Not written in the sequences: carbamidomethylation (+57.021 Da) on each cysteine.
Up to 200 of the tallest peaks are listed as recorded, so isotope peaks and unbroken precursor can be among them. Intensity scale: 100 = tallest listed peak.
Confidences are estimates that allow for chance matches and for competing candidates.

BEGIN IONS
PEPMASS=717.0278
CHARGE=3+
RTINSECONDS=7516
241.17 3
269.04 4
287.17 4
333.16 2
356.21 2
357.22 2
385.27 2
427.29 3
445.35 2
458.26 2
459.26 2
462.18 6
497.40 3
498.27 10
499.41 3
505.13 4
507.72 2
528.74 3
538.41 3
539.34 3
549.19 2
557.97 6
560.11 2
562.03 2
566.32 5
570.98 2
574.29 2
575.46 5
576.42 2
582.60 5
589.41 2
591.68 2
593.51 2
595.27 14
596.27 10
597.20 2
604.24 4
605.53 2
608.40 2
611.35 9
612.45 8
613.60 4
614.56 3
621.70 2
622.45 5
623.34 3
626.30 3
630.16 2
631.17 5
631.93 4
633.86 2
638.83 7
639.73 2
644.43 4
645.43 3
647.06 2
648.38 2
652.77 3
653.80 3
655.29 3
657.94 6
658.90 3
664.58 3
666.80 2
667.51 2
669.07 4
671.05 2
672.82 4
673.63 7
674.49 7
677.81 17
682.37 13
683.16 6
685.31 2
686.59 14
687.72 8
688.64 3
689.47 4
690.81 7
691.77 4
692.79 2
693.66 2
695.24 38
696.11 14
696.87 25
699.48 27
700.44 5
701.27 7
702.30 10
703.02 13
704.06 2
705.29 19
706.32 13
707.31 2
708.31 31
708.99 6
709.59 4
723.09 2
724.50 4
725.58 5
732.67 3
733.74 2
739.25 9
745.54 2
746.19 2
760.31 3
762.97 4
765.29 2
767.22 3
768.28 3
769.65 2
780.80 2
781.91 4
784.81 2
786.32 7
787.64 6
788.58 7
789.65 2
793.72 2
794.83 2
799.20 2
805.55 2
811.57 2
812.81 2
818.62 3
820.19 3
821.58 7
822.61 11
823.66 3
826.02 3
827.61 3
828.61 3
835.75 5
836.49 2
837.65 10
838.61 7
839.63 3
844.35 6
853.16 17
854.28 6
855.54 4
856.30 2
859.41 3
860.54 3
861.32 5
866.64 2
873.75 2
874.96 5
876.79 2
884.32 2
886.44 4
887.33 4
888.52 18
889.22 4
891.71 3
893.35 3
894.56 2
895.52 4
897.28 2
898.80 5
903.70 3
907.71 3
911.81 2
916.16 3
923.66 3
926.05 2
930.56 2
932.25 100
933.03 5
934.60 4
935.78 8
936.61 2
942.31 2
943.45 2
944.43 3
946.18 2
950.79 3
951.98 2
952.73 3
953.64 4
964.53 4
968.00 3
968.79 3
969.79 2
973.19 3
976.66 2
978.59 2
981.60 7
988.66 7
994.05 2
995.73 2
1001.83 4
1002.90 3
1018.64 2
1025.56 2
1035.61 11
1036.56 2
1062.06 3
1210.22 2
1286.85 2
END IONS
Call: [+43.0058]-GSVSAEVISLKAEEMIEEGK (80%)
Precursor neutral mass: 2148.062 Da
Interpreted peaks:
287.17 → b3
333.16 → y3
462.18 → y4
682.37 → y12++
739.25 → y13++
786.32 → b8
853.16 → y15++
888.52 → y16++
932.25 → y17++
1035.61 → y9
1036.56 → y9 13C

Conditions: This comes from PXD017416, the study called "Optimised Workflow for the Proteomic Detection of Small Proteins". This one is from Bacillus subtilis subsp. subtilis str. 168. Sample details: strain: 168 trp+; material: cells; extract: Lys-C digest; method: LTQ Orbitrap Elite, CID. The peptide ions were fragmented by CID. Low-resolution MS/MS; allow 0.5 m/z on fragment masses.